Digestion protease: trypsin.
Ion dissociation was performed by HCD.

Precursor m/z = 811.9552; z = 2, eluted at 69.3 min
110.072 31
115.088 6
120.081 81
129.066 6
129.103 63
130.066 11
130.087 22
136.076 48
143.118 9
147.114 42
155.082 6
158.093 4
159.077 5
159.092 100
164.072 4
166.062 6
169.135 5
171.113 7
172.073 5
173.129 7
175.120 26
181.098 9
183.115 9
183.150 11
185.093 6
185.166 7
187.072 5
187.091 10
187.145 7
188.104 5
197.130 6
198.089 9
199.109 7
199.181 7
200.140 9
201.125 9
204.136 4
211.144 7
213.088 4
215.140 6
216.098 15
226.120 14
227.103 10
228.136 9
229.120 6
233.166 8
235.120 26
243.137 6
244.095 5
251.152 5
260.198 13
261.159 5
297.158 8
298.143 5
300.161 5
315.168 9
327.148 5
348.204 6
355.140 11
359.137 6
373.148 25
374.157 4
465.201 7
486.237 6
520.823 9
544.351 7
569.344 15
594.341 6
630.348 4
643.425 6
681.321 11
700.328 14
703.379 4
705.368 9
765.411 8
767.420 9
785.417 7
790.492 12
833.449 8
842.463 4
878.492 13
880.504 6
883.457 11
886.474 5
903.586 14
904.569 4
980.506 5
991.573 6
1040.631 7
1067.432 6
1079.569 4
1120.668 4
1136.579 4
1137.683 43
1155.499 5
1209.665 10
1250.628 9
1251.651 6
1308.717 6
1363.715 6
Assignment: EGWLPHLFVGNLLK, probability 99%
Modified residues: none
Calculated mass: 1621.8980 Da
Error: -1.4 ppm
Intensity explained: 55%
Cleavages seen: 11 of 13
Precursor neutral mass: 1621.896 Da
Termini: one end was not made by the enzyme
Order not shown by the fragments: E1-G2, H6-L7
Annotated peaks: 110.072 = immonium H | 120.081 = immonium F | 129.103 = y1-H2O | 130.087 = y1-NH3 | 147.114 = y1 | 159.077 = a2 | 159.092 = immonium W | 172.073 = internal GN | 183.150 = internal LP-CO | 187.072 = b2 | 200.140 = internal NL-CO | 211.144 = internal LP | 228.136 = internal NL | 233.166 = internal LF-CO | 235.120 = internal PH | 251.152 = internal HL | 260.198 = y2 | 261.159 = internal LF | 348.204 = internal LPH | 355.140 = b3-H2O | 373.148 = b3 | 486.237 = b4 | 520.823 = y9(2+) | 544.351 = y5 | 569.344 = y10(2+) | 594.341 = internal PHLFV | 643.425 = y6 | 790.492 = y7 | 980.506 = b8 | 1040.631 = y9 | 1079.569 = b9 | 1120.668 = y10-NH3 | 1136.579 = b10 | 1137.683 = y10 | 1250.628 = b11 | 1363.715 = b12